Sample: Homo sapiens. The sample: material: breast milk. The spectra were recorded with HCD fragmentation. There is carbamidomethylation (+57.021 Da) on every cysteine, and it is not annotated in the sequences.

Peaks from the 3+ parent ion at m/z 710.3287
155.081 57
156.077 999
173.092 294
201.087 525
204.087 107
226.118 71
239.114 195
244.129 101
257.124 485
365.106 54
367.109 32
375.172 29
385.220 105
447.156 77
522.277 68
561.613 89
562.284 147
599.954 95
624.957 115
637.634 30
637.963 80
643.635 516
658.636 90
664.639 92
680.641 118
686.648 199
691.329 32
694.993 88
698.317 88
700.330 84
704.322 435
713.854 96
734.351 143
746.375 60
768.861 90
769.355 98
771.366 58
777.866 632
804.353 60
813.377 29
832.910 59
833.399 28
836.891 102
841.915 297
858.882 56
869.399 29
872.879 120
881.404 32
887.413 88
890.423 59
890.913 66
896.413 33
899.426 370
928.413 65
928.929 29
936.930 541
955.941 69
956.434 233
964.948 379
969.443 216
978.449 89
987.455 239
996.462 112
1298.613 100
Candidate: AEMDKSSQETQRSEHKTH
Probability correct: 0.99
Modifications: none | Intensity explained: 78% | Protein match: Perilipin-2 (PLIN2, Q99541) | Protein positions: 420-437 | Protein's organism: Homo sapiens | Measured neutral mass: 2127.964 Da | Stretches of unproven order: S7-E9, T10-E14
What each peak is: {"156.077": "y1", "257.124": "y2", "385.220": "y3", "522.277": "y4", "562.284": "y9^2", "734.351": "y12^2", "777.866": "y13^2", "841.915": "y14^2", "899.426": "y15^2", "599.954": "y15^3", "964.948": "y16^2", "643.635": "y16^3", "686.648": "y17^3", "201.087": "b2", "447.156": "b4", "804.353": "b14^2", "872.879": "b15^2", "936.930": "b16^2", "987.455": "b17^2", "239.114": "y2-18", "768.861": "y13-18^2", "769.355": "y13-17^2", "832.910": "y14-18^2", "833.399": "y14-17^2", "890.423": "y15-18^2", "890.913": "y15-17^2", "955.941": "y16-18^2", "956.434": "y16-17^2", "928.413": "b16-17^2", "978.449": "b17-18^2", "173.092": "a2", "704.322": "precursor-18^3", "244.129": "internal DK", "375.172": "internal MDK"}